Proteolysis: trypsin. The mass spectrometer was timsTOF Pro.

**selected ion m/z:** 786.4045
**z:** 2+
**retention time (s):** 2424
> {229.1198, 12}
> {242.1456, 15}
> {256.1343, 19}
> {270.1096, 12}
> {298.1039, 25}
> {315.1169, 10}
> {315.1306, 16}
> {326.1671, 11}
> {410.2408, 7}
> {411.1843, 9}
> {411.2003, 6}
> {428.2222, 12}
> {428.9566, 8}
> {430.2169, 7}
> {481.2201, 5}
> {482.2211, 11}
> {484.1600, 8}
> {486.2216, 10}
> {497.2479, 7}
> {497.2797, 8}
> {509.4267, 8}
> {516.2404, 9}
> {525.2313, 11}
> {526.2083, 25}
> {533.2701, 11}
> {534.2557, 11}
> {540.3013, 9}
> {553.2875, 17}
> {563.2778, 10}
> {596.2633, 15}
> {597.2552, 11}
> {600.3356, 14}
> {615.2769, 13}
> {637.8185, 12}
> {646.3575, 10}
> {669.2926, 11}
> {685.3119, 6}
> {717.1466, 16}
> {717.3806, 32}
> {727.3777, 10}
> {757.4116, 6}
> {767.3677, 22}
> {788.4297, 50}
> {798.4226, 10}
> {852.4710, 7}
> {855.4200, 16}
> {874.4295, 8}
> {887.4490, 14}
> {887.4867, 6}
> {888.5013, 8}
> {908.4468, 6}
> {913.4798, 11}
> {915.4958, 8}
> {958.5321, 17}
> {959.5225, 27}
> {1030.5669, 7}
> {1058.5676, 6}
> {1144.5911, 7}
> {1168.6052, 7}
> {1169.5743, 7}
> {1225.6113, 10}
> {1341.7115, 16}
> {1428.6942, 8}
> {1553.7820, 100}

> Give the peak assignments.
* 533.2701 = y5
* 646.3575 = y6
* 717.3806 = y7
* 788.4297 = y8
* 887.4867 = y9
* 958.5321 = y10
* 1144.5911 = y12
* 315.1306 = b3
* 428.2222 = b4
* 685.3119 = b7
* 855.4200 = b9
* 516.2404 = y5-NH3
* 298.1039 = b3-NH3
* 411.1843 = b4-NH3
* 525.2313 = b5-H2O
* 526.2083 = b5-NH3
* 596.2633 = b6-H2O
* 597.2552 = b6-NH3
* 767.3677 = b8-NH3
* 908.4468 = b10-H2O

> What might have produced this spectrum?
* QGELDAAVAALTAEGR, 99%

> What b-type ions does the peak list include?
b3, b4, b7 and b9.